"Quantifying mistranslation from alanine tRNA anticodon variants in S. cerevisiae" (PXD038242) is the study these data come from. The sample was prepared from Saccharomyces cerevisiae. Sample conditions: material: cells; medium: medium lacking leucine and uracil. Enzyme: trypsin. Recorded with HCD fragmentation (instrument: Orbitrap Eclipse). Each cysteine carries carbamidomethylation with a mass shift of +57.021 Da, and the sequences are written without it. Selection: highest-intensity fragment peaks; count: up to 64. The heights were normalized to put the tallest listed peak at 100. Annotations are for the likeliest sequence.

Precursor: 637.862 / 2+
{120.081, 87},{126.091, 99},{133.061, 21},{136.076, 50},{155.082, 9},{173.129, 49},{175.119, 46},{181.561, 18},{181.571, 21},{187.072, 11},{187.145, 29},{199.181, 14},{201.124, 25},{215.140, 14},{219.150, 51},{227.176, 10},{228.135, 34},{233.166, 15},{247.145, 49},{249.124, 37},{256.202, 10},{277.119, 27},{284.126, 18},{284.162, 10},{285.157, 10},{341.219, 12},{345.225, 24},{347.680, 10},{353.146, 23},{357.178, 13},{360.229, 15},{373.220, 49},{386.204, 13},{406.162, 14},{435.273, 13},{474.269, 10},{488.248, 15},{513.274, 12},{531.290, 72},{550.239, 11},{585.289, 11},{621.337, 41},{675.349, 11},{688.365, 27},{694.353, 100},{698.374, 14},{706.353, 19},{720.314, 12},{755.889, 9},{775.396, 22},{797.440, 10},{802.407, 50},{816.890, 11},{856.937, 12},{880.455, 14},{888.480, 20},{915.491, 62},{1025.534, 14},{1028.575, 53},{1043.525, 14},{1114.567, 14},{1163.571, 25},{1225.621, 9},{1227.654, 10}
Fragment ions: 175.119 is y1, 373.220 is y3, 488.248 is y4, 688.365 is y6, 802.407 is y7, 915.491 is y8, 1028.575 is y9, 247.145 is b2, 360.229 is b3, 219.150 is a2, 341.219 is internal-ILN, 120.081 is imm(F)
Suggested sequence: FVILNSLDPTR
Confidence: 99%
Alternatives: -
Elemental formula: C58H95N15O17; Theoretical neutral mass: 1273.7030 Da; Intensity explained: 31%; Bond coverage: 7 of 10; Protein match: Homeostatic regulator of DAG (CRM2, Q12275)